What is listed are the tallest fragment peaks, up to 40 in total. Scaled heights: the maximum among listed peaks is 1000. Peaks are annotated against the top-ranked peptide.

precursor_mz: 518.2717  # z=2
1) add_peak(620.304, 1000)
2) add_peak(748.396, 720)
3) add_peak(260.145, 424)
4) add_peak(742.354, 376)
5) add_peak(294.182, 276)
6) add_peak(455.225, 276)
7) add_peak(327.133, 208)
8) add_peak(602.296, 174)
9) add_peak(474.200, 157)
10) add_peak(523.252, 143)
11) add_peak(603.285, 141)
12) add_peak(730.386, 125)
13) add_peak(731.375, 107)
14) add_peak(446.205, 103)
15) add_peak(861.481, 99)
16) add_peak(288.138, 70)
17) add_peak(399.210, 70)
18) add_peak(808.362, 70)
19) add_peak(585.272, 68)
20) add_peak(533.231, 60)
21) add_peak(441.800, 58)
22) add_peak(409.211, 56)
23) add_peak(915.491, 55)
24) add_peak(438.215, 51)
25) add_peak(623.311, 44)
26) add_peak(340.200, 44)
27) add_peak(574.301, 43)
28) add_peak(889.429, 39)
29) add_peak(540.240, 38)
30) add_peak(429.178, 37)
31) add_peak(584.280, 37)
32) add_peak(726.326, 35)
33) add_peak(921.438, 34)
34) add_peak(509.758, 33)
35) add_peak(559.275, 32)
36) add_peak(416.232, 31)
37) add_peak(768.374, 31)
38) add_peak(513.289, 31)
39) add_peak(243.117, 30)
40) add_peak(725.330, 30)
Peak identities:
294.18: y2 +FK
409.21: y3 +D
523.25: y4 +N
620.30: y5 +P
748.40: y6 +K
861.48: y7 +I
288.14: b2 +C[Propionamide]I
416.23: b3 +K
513.29: b4 +P
742.35: b6 +ND
889.43: b7 +F
602.30: y5-H2O
603.29: y5-NH3
730.39: y6-H2O
731.38: y6-NH3
399.21: b3-NH3
725.33: b6-NH3
260.15: a2
509.76: prec-NH3^2
327.13: internal-PND
340.20: internal-KPN
455.23: internal-KPND
474.20: internal-PNDF
Suggested sequence: C[Propionamide]IKPNDFK
Match confidence: almost certain, 99%
Also possible: nothing close
Elemental formula: C46H74N12O13S
Theoretical neutral mass: 1034.5219 Da
Explained intensity: 85%
Bond coverage: 7 of 7
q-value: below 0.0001
Protein match: Unconventional myosin-Va (MYO5A, Q9Y4I1)
Species: Homo sapiens
Measured neutral mass: 1034.529 Da

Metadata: The biological source of the sample is Homo sapiens. Experimental condition: material: cerebral cortex; clinical group: chronic traumatic encephalopathy; extract: sarkosyl-insoluble fraction. The proteins had been digested by trypsin. Mass spectrometer used: timsTOF Pro.